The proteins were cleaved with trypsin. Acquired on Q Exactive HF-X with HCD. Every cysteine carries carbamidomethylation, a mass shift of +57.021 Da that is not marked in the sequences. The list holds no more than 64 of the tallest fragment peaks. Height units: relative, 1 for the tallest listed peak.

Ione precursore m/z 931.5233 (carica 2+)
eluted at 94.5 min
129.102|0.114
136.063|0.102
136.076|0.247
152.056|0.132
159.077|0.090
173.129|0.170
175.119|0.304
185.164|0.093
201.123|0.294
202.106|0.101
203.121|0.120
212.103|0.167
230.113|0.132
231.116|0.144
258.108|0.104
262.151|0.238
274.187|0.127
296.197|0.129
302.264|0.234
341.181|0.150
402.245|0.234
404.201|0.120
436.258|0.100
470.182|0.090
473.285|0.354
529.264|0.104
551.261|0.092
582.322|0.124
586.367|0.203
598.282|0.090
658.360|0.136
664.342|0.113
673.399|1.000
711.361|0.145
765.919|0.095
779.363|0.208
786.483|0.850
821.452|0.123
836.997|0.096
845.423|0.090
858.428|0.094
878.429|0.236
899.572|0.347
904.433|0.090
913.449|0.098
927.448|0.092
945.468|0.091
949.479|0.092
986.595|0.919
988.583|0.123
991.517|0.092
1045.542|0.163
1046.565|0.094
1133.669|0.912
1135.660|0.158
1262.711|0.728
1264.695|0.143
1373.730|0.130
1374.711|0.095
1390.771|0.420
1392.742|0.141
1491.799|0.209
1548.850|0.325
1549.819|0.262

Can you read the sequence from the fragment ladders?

With a charge of 2+, the precursor at m/z 931.5233 amounts to 1861.032 Da as a neutral molecule.

y-ion series, C-terminus onward, starting at 19.018 (water plus a proton):
y1 175.119: +156.101 = R
y2 274.187: +99.068 = V
y3 402.245: +128.058 = Q
y4 473.285: +71.040 = A
y5 586.367: +113.082 = L/I
y6 673.399: +87.032 = S
y7 786.483: +113.084 = L/I
y8 899.572: +113.089 = L/I
y9 986.595: +87.023 = S
y10 1133.669: +147.074 = F
y11 1262.711: +129.042 = E
y12 1390.771: +128.060 = Q
y14 1548.850: +158.079 = maybe A + S, or G + T; order not shown
Delta mass, final y ion to intact peptide (MH+): 313.19 = an unread stretch

Reading, N- to C-terminus: [gap 313.19][gap 158.079]QEFSLLSLAQVR (unresolved stretches are given as masses). Any L could be I.

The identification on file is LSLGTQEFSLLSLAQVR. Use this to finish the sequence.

313.19 = LSL (calculated 313.200)
158.079 = GT (calculated 158.069)
The whole peptide comes to 1861.031 Da, against 1861.032 measured.

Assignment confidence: firm
Explained peaks: int. GT = 159.077; a2+ = 173.129; y1+ = 175.119; b2+ = 201.123; int. TQ-H2O = 212.103; int. TQ = 230.113; int. QE = 258.108; y2+ = 274.187; b3-H2O+ = 296.197; y3+ = 402.245; y4+ = 473.285; b6-H2O+ = 582.322; y5+ = 586.367; y6+ = 673.399; b7-H2O+ = 711.361; y14-H2O++ = 765.919; y7+ = 786.483; b8-H2O+ = 858.428; y8+ = 899.572; b9-H2O+ = 945.468; y9+ = 986.595; y10+ = 1133.669; y11+ = 1262.711; y12+ = 1390.771; y14+ = 1548.850